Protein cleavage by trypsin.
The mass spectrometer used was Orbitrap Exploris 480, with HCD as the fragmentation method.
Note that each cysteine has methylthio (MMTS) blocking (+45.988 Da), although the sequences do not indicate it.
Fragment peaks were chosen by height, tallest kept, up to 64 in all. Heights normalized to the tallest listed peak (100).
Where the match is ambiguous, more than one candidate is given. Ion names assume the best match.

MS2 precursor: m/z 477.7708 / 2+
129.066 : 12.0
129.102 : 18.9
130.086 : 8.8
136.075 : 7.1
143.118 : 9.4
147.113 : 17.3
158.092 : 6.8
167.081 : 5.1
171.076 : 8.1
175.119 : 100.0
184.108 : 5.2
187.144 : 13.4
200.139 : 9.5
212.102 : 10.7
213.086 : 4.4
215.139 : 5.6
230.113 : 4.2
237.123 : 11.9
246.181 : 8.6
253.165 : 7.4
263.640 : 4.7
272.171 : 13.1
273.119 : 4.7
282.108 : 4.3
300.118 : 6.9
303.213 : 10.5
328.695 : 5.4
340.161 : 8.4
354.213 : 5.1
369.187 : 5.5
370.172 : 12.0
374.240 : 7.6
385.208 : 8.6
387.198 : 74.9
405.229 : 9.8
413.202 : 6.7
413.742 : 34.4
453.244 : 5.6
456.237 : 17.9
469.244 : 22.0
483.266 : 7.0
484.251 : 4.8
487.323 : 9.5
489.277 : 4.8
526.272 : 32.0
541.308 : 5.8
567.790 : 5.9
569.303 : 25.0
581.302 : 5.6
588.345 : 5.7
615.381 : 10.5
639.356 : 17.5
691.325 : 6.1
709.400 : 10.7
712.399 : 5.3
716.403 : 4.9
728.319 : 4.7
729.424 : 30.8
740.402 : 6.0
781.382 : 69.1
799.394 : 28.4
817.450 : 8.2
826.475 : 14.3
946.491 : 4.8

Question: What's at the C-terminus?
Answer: Lysine [K].

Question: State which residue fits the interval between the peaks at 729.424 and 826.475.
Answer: It works out to 97.051, which fits proline (P) (residue mass 97.053).

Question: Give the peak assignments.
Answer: 147.113 (y1 +K) | 246.181 (y2 +V) | 374.240 (y3 +Q) | 487.323 (y4 +I) | 615.381 (y5 +Q) | 729.424 (y6 +N) | 826.475 (y7 +P) | 413.742 (y7++) | 129.066 (b2 +GA) | 340.161 (b4 +PN) | 581.302 (b6 +QI) | 129.102 (y1-H2O) | 130.086 (y1-NH3) | 712.399 (y6-NH3) | 405.229 (y7-NH3++) | 453.244 (internal-PNQI) | 484.251 (internal-NQIQ)

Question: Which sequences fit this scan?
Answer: GAPNQIQVK (secure, 99%)

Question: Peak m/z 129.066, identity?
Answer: Assignment for m/z 129.066: b2, i.e. the first 2 residues (GA), charge 1+.

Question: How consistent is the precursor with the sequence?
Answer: The error is -2.5 ppm relative to the theoretical m/z of 477.7720.

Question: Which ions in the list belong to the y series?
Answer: y1, y2, y3, y4, y5, y6 and y7.

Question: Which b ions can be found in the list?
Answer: b2, b4 and b6.